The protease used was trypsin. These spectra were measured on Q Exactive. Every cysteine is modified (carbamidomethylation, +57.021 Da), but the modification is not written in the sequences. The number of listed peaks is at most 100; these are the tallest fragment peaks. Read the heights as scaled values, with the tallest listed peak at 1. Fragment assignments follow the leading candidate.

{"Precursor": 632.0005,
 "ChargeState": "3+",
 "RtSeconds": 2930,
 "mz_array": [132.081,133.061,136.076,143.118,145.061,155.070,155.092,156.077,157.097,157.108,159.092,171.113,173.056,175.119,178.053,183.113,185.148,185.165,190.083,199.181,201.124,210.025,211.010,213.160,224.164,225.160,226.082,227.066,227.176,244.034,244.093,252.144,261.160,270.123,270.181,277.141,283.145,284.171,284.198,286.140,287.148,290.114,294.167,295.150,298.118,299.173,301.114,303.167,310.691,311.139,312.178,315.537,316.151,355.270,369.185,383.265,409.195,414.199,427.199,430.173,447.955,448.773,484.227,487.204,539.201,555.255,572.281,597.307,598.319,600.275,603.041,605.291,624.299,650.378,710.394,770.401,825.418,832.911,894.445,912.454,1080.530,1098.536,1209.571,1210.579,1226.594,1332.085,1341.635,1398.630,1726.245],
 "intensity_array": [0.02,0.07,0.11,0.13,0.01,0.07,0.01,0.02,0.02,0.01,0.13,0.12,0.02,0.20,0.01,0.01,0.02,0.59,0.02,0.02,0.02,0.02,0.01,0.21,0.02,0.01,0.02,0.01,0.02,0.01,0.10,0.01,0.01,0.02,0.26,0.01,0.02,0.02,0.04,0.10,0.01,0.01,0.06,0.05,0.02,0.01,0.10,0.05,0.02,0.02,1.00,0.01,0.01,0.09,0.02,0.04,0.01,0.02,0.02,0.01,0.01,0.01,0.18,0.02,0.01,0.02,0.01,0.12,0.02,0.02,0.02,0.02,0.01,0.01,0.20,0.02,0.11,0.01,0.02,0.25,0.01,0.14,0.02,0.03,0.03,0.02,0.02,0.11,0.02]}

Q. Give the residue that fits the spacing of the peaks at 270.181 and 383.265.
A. It works out to 113.084, which fits leucine or isoleucine (L/I) (residue mass 113.084).

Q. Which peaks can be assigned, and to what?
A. 143.12 (int. GI-CO) | 145.06 (int. GD-CO) | 157.10 (int. VG) | 157.11 (y(1)-H2O) | 159.09 (imm W) | 171.11 (int. GI) | 173.06 (int. GD) | 175.12 (y(1)) | 185.17 (a(2)) | 199.18 (int. II-CO) | 213.16 (b(2)) | 227.18 (int. II) | 244.09 (int. DQ) | 270.18 (b(3)) | 284.20 (int. GII) | 286.14 (int. IGD) | 294.17 (y(2)-H2O) | 295.15 (y(2)-NH3) | 301.11 (int. GDQ) | 312.18 (y(2)) | 316.15 (int. SDL) | 355.27 (a(4)) | 383.27 (b(4)) | 409.20 (y(3)-H2O) | 414.20 (int. IGDQ) | 430.17 (int. DQW) | 484.23 (y(4)) | 597.31 (y(5)) | 605.29 (y(10)-NH3²⁺) | 710.39 (y(6)) | 825.42 (y(7)) | 832.91 (y(15)-NH3²⁺) | 894.45 (y(8)-H2O) | 912.45 (y(8)) | 1080.53 (y(9)-H2O) | 1098.54 (y(9)) | 1209.57 (y(10)-NH3) | 1210.58 (y(10)-NH3 13C) | 1226.59 (y(10)) | 1398.63 (y(12))

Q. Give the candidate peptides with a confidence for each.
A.
- IVGIIGDQWSDLLGDHR: secure

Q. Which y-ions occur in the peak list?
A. y1, y2, y4, y5, y6, y7, y8, y9, y10 and y12.